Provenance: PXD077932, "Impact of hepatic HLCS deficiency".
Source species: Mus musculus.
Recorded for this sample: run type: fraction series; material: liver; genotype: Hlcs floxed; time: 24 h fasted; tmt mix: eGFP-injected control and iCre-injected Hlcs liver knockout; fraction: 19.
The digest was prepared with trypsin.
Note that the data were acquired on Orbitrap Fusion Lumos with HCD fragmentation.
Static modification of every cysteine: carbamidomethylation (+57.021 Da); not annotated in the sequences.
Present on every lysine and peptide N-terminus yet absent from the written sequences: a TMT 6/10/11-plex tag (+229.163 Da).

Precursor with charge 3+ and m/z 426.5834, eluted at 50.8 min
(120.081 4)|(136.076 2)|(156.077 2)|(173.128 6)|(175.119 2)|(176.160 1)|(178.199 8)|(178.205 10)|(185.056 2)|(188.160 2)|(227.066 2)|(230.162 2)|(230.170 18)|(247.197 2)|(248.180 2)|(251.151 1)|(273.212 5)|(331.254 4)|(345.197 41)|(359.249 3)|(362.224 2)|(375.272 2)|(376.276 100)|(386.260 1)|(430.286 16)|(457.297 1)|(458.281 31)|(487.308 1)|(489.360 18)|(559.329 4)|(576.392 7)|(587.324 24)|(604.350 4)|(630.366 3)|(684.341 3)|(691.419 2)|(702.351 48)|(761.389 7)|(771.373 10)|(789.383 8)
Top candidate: DIEDSIK
Confidence in the match: 0.99
Could also be: nothing close
Modified residues: only the fixed ones | Formula: C50[13C]8H98N10[15N]2O19 | Share of listed intensity explained: 83% | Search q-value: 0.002 | Protein match: Annexin A3 (Anxa3, O35639) | Measured neutral mass: 1276.728 Da
Peak identities: 230.170: tag ion, 345.197: b1+, 359.249: y1-NH3+, 376.276: y1+, 430.286: a2+, 458.281: b2+, 489.360: y2+, 559.329: a3+, 576.392: y3+, 587.324: b3+, 684.341: b4-H2O+, 691.419: y4+, 702.351: b4+, 761.389: a5+, 771.373: b5-H2O+, 789.383: b5+